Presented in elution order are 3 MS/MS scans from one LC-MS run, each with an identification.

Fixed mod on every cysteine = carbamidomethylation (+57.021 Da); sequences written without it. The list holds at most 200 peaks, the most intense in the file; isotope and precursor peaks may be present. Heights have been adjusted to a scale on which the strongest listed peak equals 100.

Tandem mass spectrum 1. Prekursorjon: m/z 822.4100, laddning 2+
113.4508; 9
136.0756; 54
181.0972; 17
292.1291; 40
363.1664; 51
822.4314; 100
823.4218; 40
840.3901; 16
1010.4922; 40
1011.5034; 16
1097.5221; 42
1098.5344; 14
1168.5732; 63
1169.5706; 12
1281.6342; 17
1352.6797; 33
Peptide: YQALASGIAQHAEER
Posterior probability: 0.90
Alternative assignments: none
Order taken from the database: Y1-Q2, G7-I8, A9-R15
Annotation: 840.3901 = y7, 1010.4922 = y9, 1097.5221 = y10, 1168.5732 = y11, 1281.6342 = y12, 1352.6797 = y13, 292.1291 = b2, 363.1664 = b3, 136.0756 = immonium Y, 1011.5034 = y9 13C, 1098.5344 = y10 13C, 1169.5706 = y11 13C

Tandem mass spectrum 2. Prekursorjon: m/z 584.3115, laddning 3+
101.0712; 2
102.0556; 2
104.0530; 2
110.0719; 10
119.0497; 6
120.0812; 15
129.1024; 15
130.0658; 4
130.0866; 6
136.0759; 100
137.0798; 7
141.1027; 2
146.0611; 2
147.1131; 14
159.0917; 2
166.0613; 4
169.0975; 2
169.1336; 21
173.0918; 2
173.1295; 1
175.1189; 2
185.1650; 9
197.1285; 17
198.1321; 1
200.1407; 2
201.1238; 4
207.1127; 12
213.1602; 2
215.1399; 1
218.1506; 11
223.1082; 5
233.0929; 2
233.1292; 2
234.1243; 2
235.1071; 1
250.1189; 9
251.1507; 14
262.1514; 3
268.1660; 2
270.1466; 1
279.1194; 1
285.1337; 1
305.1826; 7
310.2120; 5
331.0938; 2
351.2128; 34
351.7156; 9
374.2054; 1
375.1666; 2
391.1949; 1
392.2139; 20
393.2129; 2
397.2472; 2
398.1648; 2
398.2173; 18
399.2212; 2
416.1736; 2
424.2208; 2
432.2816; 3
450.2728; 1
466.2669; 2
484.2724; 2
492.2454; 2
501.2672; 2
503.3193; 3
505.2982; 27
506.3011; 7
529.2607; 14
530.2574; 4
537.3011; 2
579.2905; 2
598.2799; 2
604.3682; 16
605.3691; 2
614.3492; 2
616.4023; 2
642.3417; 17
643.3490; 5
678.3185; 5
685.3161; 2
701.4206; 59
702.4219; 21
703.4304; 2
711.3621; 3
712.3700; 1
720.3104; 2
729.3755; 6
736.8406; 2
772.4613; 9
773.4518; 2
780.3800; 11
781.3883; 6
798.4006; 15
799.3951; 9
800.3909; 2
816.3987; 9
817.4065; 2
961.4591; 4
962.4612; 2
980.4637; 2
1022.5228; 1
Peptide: IHFMLSSYAPVISSAK
Posterior probability: 0.99
Alternative assignments: none
Order taken from the database: I1-H2, S7-Y8
Annotation: 147.1131 = y1, 218.1506 = y2, 305.1826 = y3, 392.2139 = y4, 505.2982 = y5, 604.3682 = y6, 701.4206 = y7, 351.2128 = y7++, 772.4613 = y8, 251.1507 = b2, 398.2173 = b3, 529.2607 = b4, 642.3417 = b5, 729.3755 = b6, 129.1024 = y1-H2O, 130.0866 = y1-NH3, 200.1407 = y2-H2O, 201.1238 = y2-NH3, 374.2054 = y4-H2O, 711.3621 = b6-H2O, 798.4006 = b7-H2O, 961.4591 = b8-H2O, 501.2672 = a4, 614.3492 = a5, 141.1027 = int. AP-CO, 169.0975 = int. AP, 169.1336 = int. PV-CO, 185.1650 = int. VI-CO, 197.1285 = int. PV, 207.1127 = int. YA-CO, 213.1602 = int. VI, 235.1071 = int. YA, 268.1660 = int. APV, 285.1337 = int. HF, 310.2120 = int. PVI, 397.2472 = int. PVIS, 416.1736 = int. HFM, 104.0530 = immonium M, 110.0719 = immonium H, 120.0812 = immonium F, 136.0759 = immonium Y, 137.0798 = immonium Y 13C, 198.1321 = int. PV 13C, 351.7156 = y7++ 13C, 399.2212 = b3 13C, 506.3011 = y5 13C, 605.3691 = y6 13C, 643.3490 = b5 13C, 702.4219 = y7 13C, 703.4304 = y7 13C2, 712.3700 = b6-H2O 13C, 962.4612 = b8-H2O 13C

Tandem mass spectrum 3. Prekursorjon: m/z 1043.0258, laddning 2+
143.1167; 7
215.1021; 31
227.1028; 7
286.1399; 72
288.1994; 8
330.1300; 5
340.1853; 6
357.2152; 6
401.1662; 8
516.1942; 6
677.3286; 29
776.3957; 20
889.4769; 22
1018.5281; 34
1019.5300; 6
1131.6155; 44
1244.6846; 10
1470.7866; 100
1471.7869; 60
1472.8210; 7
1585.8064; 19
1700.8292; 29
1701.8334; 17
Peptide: VDAVDDPELLELVEMELR
Posterior probability: 0.99
Alternative assignments: none
Order taken from the database: V1-D2, P7-E8, E14-E16, L17-R18
Annotation: 288.1994 = y2, 677.3286 = y5, 776.3957 = y6, 889.4769 = y7, 1018.5281 = y8, 1131.6155 = y9, 1244.6846 = y10, 1470.7866 = y12, 1585.8064 = y13, 1700.8292 = y14, 215.1021 = b2, 286.1399 = b3, 227.1028 = int. PE, 330.1300 = int. VDD, 340.1853 = int. PEL, 401.1662 = int. DAVD, 1019.5300 = y8 13C, 1471.7869 = y12 13C, 1701.8334 = y14 13C

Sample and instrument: Proteins were proteolysed with trypsin. Acquired on Q Exactive.